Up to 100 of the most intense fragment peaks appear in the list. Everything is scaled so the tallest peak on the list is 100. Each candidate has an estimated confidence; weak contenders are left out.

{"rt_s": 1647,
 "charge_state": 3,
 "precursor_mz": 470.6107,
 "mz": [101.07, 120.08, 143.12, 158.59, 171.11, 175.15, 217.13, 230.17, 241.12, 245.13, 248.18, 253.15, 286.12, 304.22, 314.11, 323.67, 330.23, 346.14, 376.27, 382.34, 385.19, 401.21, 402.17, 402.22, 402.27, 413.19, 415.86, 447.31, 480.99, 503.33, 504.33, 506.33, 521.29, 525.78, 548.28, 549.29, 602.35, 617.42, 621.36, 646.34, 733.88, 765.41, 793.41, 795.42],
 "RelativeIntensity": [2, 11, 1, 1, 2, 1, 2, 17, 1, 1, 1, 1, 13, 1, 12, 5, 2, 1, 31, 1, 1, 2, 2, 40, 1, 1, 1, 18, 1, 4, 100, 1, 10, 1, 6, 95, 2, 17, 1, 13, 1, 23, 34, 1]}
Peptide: [+229.1629]-GDFPFLGAK[+229.1629] (0.99)
PTMs: a TMT 6/10/11-plex tag on the N-terminus and a TMT 6/10/11-plex tag on K9
Mass error: -1.2 ppm
Explained intensity: 86%
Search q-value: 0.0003
Neutral mass: 1408.810 Da
Annotated peaks: 120.08 = imm F; 143.12 = int. LG-CO; 171.11 = int. LG; 217.13 = int. FP-CO; 230.17 = whole tag; 245.13 = int. FP; 376.27 = y1; 402.22 = b2; 447.31 = y2; 504.33 = y3; 521.29 = a3; 549.29 = b3; 617.42 = y4; 646.34 = b4; 765.41 = a5; 793.41 = b5

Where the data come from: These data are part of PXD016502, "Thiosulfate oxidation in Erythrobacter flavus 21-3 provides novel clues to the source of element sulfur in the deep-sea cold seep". The biological material was derived from Qipengyuania flava. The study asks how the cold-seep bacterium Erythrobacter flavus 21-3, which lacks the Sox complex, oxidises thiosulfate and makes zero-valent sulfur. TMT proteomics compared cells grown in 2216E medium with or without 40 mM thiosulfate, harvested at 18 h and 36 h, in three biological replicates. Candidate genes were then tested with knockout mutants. The sample: strain: 21-3; genome: CP032228; material: cells; genotype: wild type; medium: 2216E marine broth in artificial seawater. Proteolysis was carried out with trypsin. Instrument = Q Exactive Plus; fragmentation = HCD.